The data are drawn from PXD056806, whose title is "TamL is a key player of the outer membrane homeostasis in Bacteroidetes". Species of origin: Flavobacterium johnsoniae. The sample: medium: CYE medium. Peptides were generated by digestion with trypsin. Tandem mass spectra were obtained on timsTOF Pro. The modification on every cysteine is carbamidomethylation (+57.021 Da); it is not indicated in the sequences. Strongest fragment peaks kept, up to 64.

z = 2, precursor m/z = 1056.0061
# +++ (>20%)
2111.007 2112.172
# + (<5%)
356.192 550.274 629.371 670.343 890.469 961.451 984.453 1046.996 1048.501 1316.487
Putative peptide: HGANVAFTYSSSAASAEALEK
Probability correct: 0.60
Alternatives: something else (prob. 0.40)
Peak annotations: 550.274: b6, 961.451: b9, 1046.996: parent-18^2+, 1048.501: b10, 2111.007: parent